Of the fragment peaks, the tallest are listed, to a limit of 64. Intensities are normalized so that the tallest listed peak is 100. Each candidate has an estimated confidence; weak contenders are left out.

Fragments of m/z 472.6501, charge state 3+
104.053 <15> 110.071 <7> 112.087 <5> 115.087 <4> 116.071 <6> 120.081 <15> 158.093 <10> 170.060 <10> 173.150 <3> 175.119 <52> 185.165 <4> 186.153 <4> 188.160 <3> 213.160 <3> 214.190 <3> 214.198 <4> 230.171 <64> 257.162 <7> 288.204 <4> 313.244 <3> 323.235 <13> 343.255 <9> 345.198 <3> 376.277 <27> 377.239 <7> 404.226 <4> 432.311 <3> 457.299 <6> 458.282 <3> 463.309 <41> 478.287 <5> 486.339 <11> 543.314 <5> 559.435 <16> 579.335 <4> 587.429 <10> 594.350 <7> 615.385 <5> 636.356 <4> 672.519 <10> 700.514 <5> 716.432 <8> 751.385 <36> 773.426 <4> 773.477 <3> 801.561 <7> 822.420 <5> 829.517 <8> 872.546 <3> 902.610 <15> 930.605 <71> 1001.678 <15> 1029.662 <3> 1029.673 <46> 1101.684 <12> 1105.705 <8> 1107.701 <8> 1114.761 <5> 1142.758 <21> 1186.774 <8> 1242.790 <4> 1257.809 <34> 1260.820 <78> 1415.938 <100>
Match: (tmt)-K(tmt)ITEVLVR
How sure: 99%
PTMs: a TMT 6/10/11-plex tag on the N-terminus and a TMT 6/10/11-plex tag on K1; Molecular formula: C59[13C]8H120N14[15N]2O16; Cleavages seen: 7 of 7; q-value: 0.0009
Assigned peaks: y1 = 175.119 | y4 = 486.339 | y5 = 615.385 | y6 = 716.432 | y7 = 829.517 | b1 = 587.429 | b2 = 700.514 | b3 = 801.561 | b4 = 930.605 | b5 = 1029.673 | b6 = 1142.758 | y1-NH3 = 158.093 | y2-NH3 = 257.162 | a1 = 559.435 | a2 = 672.519 | a4 = 902.610 | a5 = 1001.678 | a6 = 1114.761 | p = 1415.938 | R-NH3 immonium = 112.087 | intact tag = 230.171

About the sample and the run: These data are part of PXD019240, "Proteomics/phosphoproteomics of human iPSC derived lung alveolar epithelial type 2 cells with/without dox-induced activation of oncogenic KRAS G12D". Species: Homo sapiens. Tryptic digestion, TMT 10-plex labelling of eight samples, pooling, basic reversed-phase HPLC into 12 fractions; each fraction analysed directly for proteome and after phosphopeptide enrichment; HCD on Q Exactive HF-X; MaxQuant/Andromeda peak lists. Protease for the digest: trypsin. Mass spectrometer used: Q Exactive HF-X. Fragment peaks have been charge-reduced to 1+ wherever their charge could be determined.